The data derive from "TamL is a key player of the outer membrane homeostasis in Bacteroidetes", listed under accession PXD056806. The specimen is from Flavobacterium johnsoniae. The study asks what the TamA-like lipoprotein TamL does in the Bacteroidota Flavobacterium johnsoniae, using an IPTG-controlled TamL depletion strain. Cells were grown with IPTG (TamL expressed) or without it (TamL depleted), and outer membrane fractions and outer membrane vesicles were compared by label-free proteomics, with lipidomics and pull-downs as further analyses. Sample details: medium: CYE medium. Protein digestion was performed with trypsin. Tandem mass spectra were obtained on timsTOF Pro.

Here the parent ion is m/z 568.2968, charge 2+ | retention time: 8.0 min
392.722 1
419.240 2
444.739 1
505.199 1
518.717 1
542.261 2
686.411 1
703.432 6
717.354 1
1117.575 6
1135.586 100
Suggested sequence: TESDKRFPR (highly likely)
Mods: none | Elemental formula: C48H78N16O16 | Calculated monoisotopic mass: 1134.5782 Da | Intensity explained: 90% | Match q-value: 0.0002 | Measured neutral mass: 1134.579 Da
Annotated peaks:
419.240 → y3+
444.739 → y7-NH3++
686.411 → y5-NH3+
703.432 → y5+
717.354 → b6+
1135.586 → prec+